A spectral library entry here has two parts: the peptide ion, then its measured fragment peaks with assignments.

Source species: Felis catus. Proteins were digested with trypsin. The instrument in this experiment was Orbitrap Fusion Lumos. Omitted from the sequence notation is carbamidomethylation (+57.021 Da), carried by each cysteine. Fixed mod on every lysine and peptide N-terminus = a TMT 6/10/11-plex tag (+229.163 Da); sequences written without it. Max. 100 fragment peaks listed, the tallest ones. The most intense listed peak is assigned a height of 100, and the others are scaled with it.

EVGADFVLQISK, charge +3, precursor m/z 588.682
101.071	7	imm(Q)
102.055	3	imm(E)
109.188	2	?
109.585	2	?
110.071	7	?
120.080	51	imm(F)
124.093	2	?
136.075	15	?
153.728	3	?
159.091	10	?
178.238	10	?
183.149	6	?
191.536	3	?
201.123	3	IS internal
212.767	3	?
214.550	3	?
230.170	21	whole tag
232.156	4	y2(2+)
242.150	15	LQ internal
256.107	4	?
268.093	4	?
286.152	5	?
334.664	4	?
343.255	4	?
343.724	6	y4-18(2+)
351.188	4	?
351.225	4	?
359.213	11	b1
376.275	48	y1
392.241	3	?
429.606	9	?
433.296	7	?
449.951	5	?
458.281	11	b2
463.307	95	y2
474.255	5	?
474.629	5	?
483.961	5	?
489.634	7	?
491.302	11	?
504.752	4	?
515.301	4	b3
517.314	9	?
517.980	4	?
520.975	5	?
523.344	15	?
526.646	21	?
530.277	4	?
555.011	4	?
555.343	5	?
556.794	4	?
576.391	52	y3
586.338	10	b4
592.712	4	?
604.386	8	?
607.430	4	?
635.396	7	?
643.324	13	?
652.383	5	?
653.387	6	?
666.396	7	?
687.425	17	y4-17
690.308	22	?
700.371	4	?
701.366	98	b5
701.439	18	?
704.450	32	y4
749.439	5	?
756.406	9	?
803.400	19	?
817.527	10	y5
820.439	12	a6
848.433	100	b6
947.502	52	b7
950.459	10	?
990.414	5	?
999.538	4	?
1060.581	11	b8
1077.289	4	?
1374.768	4	?
Posterior probability: 99%

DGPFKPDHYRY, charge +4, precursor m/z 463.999
110.071	16	imm(H)
120.081	3	imm(F)
136.076	11	imm(Y)
157.125	1	?
172.096	2	?
175.119	3	?
176.160	2	?
178.240	2	?
185.092	2	?
188.160	2	?
213.087	3	?
230.170	100	whole tag
236.142	2	?
248.181	3	?
253.093	3	?
255.146	2	?
273.213	2	?
277.163	3	?
301.130	3	?
301.208	3	?
303.145	2	?
313.243	3	?
317.202	2	a1
319.656	8	y4(2+)
320.673	5	?
330.270	4	?
332.135	2	?
334.671	3	?
334.787	1	?
338.182	7	y2
344.164	5	?
345.197	10	b1
348.723	3	?
350.146	2	PDH internal
358.707	1	?
365.239	25	?
374.224	5	a2
376.276	13	?
377.170	2	y5(2+)
386.259	7	?
392.250	5	?
393.233	77	?
402.218	81	b2
414.290	2	?
416.690	2	y6-18(2+)
417.191	2	?
418.983	2	?
420.281	2	?
425.696	5	y6(2+)
433.295	2	?
436.276	34	?
446.274	4	?
459.746	3	p-17(4+)
473.328	10	?
475.241	5	?
488.305	19	?
490.320	2	?
499.272	3	b3
501.245	11	y3
501.315	1	?
502.302	21	b5(2+)
514.294	2	?
522.794	2	?
528.332	3	?
528.377	2	?
530.349	3	?
531.276	8	?
545.342	2	?
570.341	2	KPD internal
590.275	2	?
592.386	8	?
604.322	2	y7(2+)
604.824	4	?
608.342	3	b7(2+)
608.843	6	?
617.405	3	?
618.345	4	a4
621.275	3	y4-17
638.304	22	y4
642.376	7	?
646.341	3	b4
648.648	1	?
663.366	5	?
668.333	4	?
669.308	2	PDHYR internal
678.358	2	?
687.318	4	?
696.262	1	?
723.426	3	?
752.176	1	?
753.330	8	y5
762.467	2	?
770.473	3	?
772.476	2	?
818.472	2	?
832.370	2	y6-18
833.364	3	y6-17
846.472	4	?
850.382	13	y6
1058.547	2	?
Posterior probability: 99%

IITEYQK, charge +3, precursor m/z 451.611
100.267	2	?
101.071	5	imm(Q)
102.054	10	imm(E)
108.116	1	?
109.354	1	?
109.498	2	?
110.071	33	?
112.087	2	?
119.049	3	?
120.080	10	?
120.084	2	?
136.075	43	imm(Y)
136.389	2	?
139.598	3	?
158.091	3	?
159.091	2	?
171.089	2	?
173.055	2	?
175.118	9	?
175.155	2	?
176.158	3	?
176.693	2	?
178.238	11	?
181.096	3	?
185.164	8	?
186.153	2	?
195.520	2	?
208.025	2	?
217.775	2	?
223.154	4	?
225.098	3	?
230.157	3	?
230.169	40	whole tag
243.664	3	?
244.156	4	y2-17(2+)
247.107	5	?
248.179	5	?
289.498	2	?
313.712	4	?
315.259	12	a1
329.238	7	?
343.253	24	b1
345.197	7	?
359.248	3	y1-17
367.705	3	?
375.271	3	?
376.275	100	y1
386.259	7	?
393.233	3	?
428.344	4	a2
432.759	7	?
442.320	6	?
456.337	18	b2
458.280	4	?
459.311	3	?
460.286	3	?
473.326	5	?
487.306	22	y2-17
489.358	24	?
490.321	7	?
499.343	15	?
504.333	26	y2
513.357	3	?
539.373	16	b3-18
557.384	11	b3
588.349	3	?
603.345	4	?
609.341	3	?
612.429	4	?
614.407	4	?
626.417	4	?
656.391	3	?
658.433	8	a4
667.395	9	y3
668.415	5	b4-18
686.426	26	b4
688.396	6	?
689.400	11	?
727.453	33	?
747.476	3	?
815.598	3	?
Posterior probability: 95%

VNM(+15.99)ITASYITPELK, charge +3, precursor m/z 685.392
101.887	6	?
102.055	13	imm(E)
110.071	24	?
110.491	7	?
112.087	7	?
113.071	7	?
115.626	7	?
117.777	6	?
117.782	6	?
120.080	40	?
125.428	7	?
136.075	68	imm(Y)
143.928	7	?
148.106	8	?
148.170	8	?
148.178	9	?
148.205	12	?
148.212	10	?
148.220	23	?
148.229	31	?
148.248	40	?
148.257	31	?
148.265	15	?
148.273	8	?
148.282	11	?
148.289	9	?
148.296	7	?
157.133	10	?
158.092	19	?
161.760	8	?
175.118	60	?
175.156	9	?
178.239	11	?
188.159	11	?
199.107	11	?
223.107	12	?
227.102	11	?
228.192	9	?
230.170	100	whole tag
233.164	32	?
245.124	29	?
248.180	15	?
251.102	12	?
258.123	10	?
261.159	58	?
262.150	14	?
293.546	9	?
301.243	14	a1
316.198	12	?
343.253	12	?
358.233	10	y4(2+)
376.275	84	y1
393.722	17	?
400.273	12	?
402.728	17	?
408.187	67	?
424.222	15	?
425.213	11	?
433.296	26	?
445.750	11	?
473.328	62	?
477.324	19	?
489.359	34	y2
508.533	10	?
520.329	20	?
521.267	10	?
531.787	10	?
542.758	11	?
545.789	22	?
562.344	13	?
576.389	14	?
590.312	14	b3
602.330	13	?
614.370	18	?
618.400	21	y3
619.397	38	?
621.340	10	?
630.373	11	?
636.831	11	?
642.438	13	?
653.384	13	?
655.358	13	?
657.414	14	?
661.816	13	?
667.353	47	?
668.338	52	?
676.353	13	?
677.440	11	?
683.572	11	?
703.405	16	b4
715.454	61	y4
746.458	13	?
816.510	17	?
821.487	14	?
903.476	16	?
944.501	23	b7-18
962.516	24	b7
1019.489	12	?
1125.578	17	b8
1208.568	15	?
Posterior probability: 99%

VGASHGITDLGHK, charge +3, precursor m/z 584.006
110.071	25	imm(H)
136.075	3	?
147.112	10	?
148.204	4	?
148.212	4	?
148.221	5	?
148.229	8	?
148.248	10	?
148.256	8	?
148.264	3	?
155.081	4	?
175.118	9	?
178.236	4	?
181.060	5	?
218.149	6	?
230.169	25	whole tag
257.170	9	y2(2+)
262.085	5	?
264.080	3	?
268.165	4	?
301.206	3	?
317.200	3	?
317.218	4	?
327.200	6	?
341.197	15	b5(2+)
347.208	3	?
369.708	34	b6(2+)
369.732	3	?
376.275	26	y1
383.741	20	?
386.259	5	b2
395.203	7	SHGI internal
397.739	9	?
412.251	4	?
426.250	4	b7(2+)
432.228	25	?
433.295	3	?
457.296	4	b3
467.770	3	b8-18(2+)
474.774	3	?
478.772	10	?
506.318	4	?
508.827	3	?
512.273	3	?
513.333	5	y2
516.335	4	a4
517.320	5	?
525.282	6	b9-18(2+)
528.369	3	?
531.319	6	?
534.287	22	b9(2+)
544.329	10	b4
551.799	5	?
551.845	100	?
561.822	4	?
565.828	6	?
570.355	18	y3
571.994	3	?
574.834	11	?
578.002	7	p-18(3+)
587.981	3	?
593.661	3	?
619.338	4	b11(2+)
629.417	6	?
630.666	3	?
640.329	8	?
653.389	3	?
657.413	16	?
681.394	3	?
683.439	10	y4
689.381	6	?
693.413	11	?
708.393	4	?
711.398	4	?
711.603	3	?
717.400	40	?
735.458	22	?
738.407	5	b6
766.474	9	?
766.933	5	?
772.405	6	?
791.412	4	?
794.469	19	?
796.935	3	?
798.460	6	y5
802.457	5	?
859.484	9	?
899.510	6	y6
903.539	5	?
905.557	4	?
916.487	3	?
944.555	4	?
945.556	4	?
948.567	3	?
956.538	15	?
1008.554	5	?
1009.551	7	?
1012.567	4	?
1069.617	3	y8
1549.076	3	?
Posterior probability: 99%